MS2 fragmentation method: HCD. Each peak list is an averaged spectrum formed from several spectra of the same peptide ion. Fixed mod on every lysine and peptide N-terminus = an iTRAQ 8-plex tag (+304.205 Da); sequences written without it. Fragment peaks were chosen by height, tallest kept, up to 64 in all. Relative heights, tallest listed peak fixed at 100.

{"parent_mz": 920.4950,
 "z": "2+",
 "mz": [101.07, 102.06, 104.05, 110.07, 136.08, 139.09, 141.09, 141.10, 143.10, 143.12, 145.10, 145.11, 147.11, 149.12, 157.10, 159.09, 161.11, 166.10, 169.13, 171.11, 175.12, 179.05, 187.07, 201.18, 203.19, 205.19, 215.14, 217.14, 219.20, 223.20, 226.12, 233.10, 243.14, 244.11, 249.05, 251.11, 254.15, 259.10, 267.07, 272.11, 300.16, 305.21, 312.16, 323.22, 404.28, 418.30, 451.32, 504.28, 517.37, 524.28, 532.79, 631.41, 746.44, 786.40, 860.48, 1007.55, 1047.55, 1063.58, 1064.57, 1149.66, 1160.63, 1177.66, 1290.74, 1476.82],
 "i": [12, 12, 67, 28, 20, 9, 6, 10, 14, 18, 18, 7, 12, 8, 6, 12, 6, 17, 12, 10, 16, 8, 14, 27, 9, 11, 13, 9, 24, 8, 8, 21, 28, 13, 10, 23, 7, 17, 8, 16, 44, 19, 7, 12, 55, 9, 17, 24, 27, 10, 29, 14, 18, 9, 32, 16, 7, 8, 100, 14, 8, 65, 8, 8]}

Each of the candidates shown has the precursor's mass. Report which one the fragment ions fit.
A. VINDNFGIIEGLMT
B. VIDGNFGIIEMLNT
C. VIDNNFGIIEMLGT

VINDNFGIIEGLMT, listed as A.

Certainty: 99%
Ions assigned:
y1-H2O	102.06
immonium M	104.05
internal GI-CO	143.12
internal GI	171.11
internal EG	187.07
internal IE-CO	215.14
y2-H2O	233.10
internal IE	243.14
y2	251.11
internal IEG	300.16
whole tag	305.21
b1	404.28
b2	517.37
b3	631.41
b4	746.44
b5	860.48
b6	1007.55
b7-NH3	1047.55
b7	1064.57
a8	1149.66
b8-NH3	1160.63
b8	1177.66
b9	1290.74
b11	1476.82